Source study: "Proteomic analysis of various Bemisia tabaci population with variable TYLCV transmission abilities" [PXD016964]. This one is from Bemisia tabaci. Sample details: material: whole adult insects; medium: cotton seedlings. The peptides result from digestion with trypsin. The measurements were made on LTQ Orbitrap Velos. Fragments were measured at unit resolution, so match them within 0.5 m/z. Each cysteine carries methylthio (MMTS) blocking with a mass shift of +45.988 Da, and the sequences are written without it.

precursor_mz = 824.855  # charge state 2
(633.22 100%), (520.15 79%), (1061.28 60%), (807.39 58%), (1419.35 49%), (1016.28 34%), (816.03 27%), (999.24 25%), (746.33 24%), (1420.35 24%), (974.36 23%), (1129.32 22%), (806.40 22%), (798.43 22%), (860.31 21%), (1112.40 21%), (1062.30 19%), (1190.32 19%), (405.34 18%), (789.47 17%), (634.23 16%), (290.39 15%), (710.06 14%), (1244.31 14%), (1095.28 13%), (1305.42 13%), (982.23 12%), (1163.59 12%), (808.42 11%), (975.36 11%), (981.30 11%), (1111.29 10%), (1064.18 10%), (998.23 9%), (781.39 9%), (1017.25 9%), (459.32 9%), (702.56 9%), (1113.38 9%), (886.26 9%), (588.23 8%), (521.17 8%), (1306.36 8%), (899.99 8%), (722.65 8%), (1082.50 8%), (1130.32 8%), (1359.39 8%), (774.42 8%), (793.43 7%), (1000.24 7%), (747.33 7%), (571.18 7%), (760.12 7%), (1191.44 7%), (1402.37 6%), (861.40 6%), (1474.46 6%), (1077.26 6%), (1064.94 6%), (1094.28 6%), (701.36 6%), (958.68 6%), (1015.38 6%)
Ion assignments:
  520.15 y4+
  633.22 y5+ +I
  746.33 y6+ +I
  860.31 y7+ +N
  974.36 y8+ +N
  1061.28 y9+ +S
  1190.32 y10+ +E
  1305.42 y11+ +D
  1419.35 y12+ +N
  774.42 y13++ +Q
  459.32 b4+
  588.23 b5+ +E
  1016.28 b9+
  1129.32 b10+ +I
  1244.31 b11+ +D
  1359.39 b12+ +D
  1474.46 b13+ +D
  1402.37 y12-NH3+
  701.36 y12-H2O++
  571.18 b5-NH3+
  886.26 b8-NH3+
  998.23 b9-H2O+
  999.24 b9-NH3+
  1111.29 b10-H2O+
  1112.40 b10-NH3+
  816.03 prec-H2O++
  521.17 y4+ iso1
  634.23 y5+ iso1
  747.33 y6+ iso1
  861.40 y7+ iso1
  975.36 y8+ iso1
  1000.24 b9-NH3+ iso1
  1017.25 b9+ iso1
  1062.30 y9+ iso1
  1113.38 b10-NH3+ iso1
  1130.32 b10+ iso1
  1191.44 y10+ iso1
  1306.36 y11+ iso1
  1420.35 y12+ iso1
Candidates, best first:
1) TQNDESNNIIDDDR (99%)
Chemical formula: C63H101N21O31; Matched intensity: 70%; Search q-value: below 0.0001; From protein: Mucin-5AC (BEMITA_LOCUS9492, A0A9P0AGQ3); Protein positions: 658-671; Organism: Bemisia tabaci; Order not fixed by the main ion series: none